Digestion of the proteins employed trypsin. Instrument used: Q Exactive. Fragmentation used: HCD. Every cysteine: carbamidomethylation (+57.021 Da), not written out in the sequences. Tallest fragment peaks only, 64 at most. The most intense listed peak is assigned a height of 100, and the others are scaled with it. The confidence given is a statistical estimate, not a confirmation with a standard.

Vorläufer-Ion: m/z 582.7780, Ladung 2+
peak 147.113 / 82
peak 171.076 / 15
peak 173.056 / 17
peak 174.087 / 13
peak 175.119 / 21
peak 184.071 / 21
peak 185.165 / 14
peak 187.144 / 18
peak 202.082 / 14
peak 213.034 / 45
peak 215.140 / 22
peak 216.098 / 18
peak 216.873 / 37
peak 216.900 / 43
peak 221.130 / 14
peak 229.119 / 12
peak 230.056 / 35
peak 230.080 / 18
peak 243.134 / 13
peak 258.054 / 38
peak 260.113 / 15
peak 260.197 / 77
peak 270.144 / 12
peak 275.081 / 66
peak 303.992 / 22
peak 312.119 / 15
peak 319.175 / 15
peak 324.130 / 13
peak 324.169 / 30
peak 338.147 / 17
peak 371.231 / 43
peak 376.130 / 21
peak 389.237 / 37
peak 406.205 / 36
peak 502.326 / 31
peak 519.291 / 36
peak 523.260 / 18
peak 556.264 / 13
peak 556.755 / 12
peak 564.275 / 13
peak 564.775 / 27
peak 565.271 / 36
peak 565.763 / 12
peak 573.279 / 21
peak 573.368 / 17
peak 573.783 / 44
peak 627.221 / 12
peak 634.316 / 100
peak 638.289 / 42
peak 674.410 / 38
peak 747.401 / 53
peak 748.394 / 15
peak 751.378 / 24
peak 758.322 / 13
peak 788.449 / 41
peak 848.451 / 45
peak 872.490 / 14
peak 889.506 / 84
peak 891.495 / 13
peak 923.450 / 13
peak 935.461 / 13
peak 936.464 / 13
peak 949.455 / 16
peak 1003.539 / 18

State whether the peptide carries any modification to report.
Modifications to report: none.

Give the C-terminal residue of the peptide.
R, that is, arginine.

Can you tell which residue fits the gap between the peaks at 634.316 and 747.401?
Peak-to-peak difference 113.085; matches leucine or isoleucine (L/I), residue mass 113.084.

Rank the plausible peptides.
* DGGSTLDLSGSR (near certain)

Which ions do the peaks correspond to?
ion	m/z
y1	175.12
y3	319.18
y4	406.21
y5	519.29
y6	634.32
y7	747.40
y8	848.45
b2	173.06
b3	230.08
a3	202.08

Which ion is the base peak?
It is y6 at m/z 634.316: the last 6 residues (DLSGSR), charge 1+.

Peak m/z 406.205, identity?
The peak at m/z 406.205 is y4: the last 4 residues (SGSR), charge 1+.